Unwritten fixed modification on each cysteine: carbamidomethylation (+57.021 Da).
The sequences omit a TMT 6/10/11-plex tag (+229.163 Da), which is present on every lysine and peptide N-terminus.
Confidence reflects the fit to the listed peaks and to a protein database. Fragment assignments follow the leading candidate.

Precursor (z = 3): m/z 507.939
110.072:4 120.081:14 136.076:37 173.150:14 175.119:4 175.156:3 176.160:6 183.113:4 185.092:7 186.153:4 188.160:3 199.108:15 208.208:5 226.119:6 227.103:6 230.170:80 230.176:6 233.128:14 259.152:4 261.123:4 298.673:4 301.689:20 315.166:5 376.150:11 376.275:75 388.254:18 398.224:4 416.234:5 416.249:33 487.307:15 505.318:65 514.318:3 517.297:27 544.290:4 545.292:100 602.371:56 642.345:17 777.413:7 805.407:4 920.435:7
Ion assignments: {"376.275": "y1", "505.318": "y2", "602.371": "y3", "301.689": "y3^2", "416.249": "b1", "545.292": "b2", "642.345": "b3", "805.407": "b4", "920.435": "b5", "487.307": "y2-H2O", "388.254": "a1", "517.297": "a2", "777.413": "a4", "199.108": "int EP-CO", "227.103": "int EP", "233.128": "int PY-CO", "261.123": "int PY", "376.150": "int PYD", "136.076": "Y immonium", "230.170": "intact tag"}
Suggested sequence: WEPYDPEK, 99%
Mods: only the fixed ones
Elemental formula: C66[13C]8H106N12[15N]2O20
Monoisotopic mass: 1520.7917 Da
Intensity explained: 85%
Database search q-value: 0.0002
Precursor neutral mass: 1520.795 Da
Residues whose order the peaks leave open: none

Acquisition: Species sampled: Homo sapiens. Experimental condition: run type: fraction series; material: cells; fraction: 3. Proteins were cut into peptides with trypsin. Precursors were fragmented using HCD; instrument: Q Exactive HF.